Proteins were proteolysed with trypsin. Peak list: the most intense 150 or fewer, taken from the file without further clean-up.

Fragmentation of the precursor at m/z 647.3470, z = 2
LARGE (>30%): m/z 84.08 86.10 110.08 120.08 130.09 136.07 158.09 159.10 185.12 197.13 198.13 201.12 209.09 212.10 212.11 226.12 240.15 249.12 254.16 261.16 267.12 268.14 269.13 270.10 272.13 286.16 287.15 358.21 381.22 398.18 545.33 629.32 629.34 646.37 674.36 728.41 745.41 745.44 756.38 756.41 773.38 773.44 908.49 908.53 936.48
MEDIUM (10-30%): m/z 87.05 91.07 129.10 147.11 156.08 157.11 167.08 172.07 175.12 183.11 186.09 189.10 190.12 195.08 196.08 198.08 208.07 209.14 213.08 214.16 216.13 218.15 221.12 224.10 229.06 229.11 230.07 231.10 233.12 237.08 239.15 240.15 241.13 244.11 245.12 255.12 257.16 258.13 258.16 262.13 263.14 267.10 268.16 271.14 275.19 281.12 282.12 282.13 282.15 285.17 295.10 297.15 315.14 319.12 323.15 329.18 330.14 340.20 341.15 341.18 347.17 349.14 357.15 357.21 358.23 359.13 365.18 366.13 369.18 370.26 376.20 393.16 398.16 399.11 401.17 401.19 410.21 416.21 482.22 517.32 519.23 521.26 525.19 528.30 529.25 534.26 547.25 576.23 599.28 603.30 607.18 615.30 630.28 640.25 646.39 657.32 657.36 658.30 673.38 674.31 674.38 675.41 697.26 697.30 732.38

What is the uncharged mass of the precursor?
Multiplying (m/z − 1.00728) by 2 gives a neutral mass of 1292.679 Da.

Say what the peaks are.
773.44 b6, 908.49 a7, 646.37 a5, 674.36 b5, 136.07 immonium Y, 261.16 y2, 268.14 b2-NH3, 936.48 b7, 84.08 immonium K-NH3, 86.10 immonium L/I, 130.09 y1-NH3, 358.21 y3, 381.22 b3-NH3, 545.33 b4, 745.44 a6, 756.41 b6-NH3, 129.10 y1-H2O, 147.11 y1, 257.16 a2, 285.17 b2, 329.18 b5-NH3²⁺, 340.20 y3-H2O, 341.18 y3-NH3, 370.26 a3, 517.32 a4, 521.26 y4, 528.30 b4-NH3, 603.30 y5-NH3, 657.32 b5-NH3, 732.38 y6-NH3

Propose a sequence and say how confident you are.
RQLFEVYPNK, probability 99%

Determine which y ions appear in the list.
y1, y2, y3 and y4.

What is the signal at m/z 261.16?
m/z: 261.16 | Ion: y2 | Description: the last 2 residues (NK), charge 1+

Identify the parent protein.
NAD-dependent protein deacylase (cobB, O25849, Helicobacter pylori), residues 58 to 67.

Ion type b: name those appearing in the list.
b2, b4, b5, b6 and b7.